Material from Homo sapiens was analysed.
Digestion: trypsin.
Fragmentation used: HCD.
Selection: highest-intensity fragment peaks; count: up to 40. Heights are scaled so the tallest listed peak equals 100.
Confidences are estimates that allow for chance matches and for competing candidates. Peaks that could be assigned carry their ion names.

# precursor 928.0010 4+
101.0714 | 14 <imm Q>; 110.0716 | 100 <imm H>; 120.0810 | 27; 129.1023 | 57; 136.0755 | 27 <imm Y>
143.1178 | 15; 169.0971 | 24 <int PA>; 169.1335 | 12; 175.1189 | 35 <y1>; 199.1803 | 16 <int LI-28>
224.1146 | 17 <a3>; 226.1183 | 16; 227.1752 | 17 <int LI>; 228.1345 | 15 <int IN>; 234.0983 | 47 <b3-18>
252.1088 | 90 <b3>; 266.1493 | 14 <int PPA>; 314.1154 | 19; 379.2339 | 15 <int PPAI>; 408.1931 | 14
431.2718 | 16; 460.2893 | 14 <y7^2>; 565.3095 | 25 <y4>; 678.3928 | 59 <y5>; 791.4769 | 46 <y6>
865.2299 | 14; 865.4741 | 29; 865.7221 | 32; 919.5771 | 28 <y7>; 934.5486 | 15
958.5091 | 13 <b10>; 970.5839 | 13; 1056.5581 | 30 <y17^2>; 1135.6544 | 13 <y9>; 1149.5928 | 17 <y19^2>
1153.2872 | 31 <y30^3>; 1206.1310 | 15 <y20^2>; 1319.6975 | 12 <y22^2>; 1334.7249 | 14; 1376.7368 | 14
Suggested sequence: GGHPPAIQSLINLLADNRYLTAEETDKIINYLR
Posterior probability: 0.90
Modified residues: none | Elemental formula: C165H266N46O51 | Intensity explained: 71% | From protein: Nuclear receptor coactivator 5 (NCOA5, Q9HCD5) | Protein's organism: Homo sapiens | Residues whose order the peaks leave open: G1-H3, P4-L10, N12-L13, A15-D16, N17-E24, T25-D26, N30-L32